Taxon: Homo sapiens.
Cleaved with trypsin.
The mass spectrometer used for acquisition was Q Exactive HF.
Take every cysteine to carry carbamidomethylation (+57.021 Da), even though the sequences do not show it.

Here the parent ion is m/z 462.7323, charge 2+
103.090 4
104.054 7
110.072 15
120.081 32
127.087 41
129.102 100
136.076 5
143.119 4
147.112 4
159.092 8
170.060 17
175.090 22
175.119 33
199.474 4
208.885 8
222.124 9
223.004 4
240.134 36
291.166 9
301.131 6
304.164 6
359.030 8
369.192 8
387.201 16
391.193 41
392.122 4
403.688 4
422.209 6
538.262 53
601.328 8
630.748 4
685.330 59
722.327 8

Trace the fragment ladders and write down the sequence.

Precursor record: m/z 462.7323 | charge 2+ | neutral mass 923.450 Da.

Beginning at water plus a proton (19.018), read the y ions from the C-terminus:
y1 175.119: +156.101 = R
y2 304.164: +129.045 = E
y3 391.193: +87.029 = S
y4 538.262: +147.069 = F
y5 685.330: +147.068 = F
From the last y ion up to MH+: 239.13 = unidentified residues

b series, N-terminal end first, starting from the mass of a proton (1.007):
b(n) 240.134: +239.127 = unidentified residues
b(n) 387.201: +147.067 = F

Sequence with mass gaps: [239.127 Da]FFSER.

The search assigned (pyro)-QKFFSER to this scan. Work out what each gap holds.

- (pyro)-QK: calculated 239.127, observed 239.127
Total: 923.450 Da calculated, 923.450 Da from the precursor.

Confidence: secure
Annotated peaks:
120.081	Imm-F
175.119	y1
222.124	b2-H2O
240.134	b2
304.164	y2
369.192	b3-H2O
387.201	b3
391.193	y3
538.262	y4
685.330	y5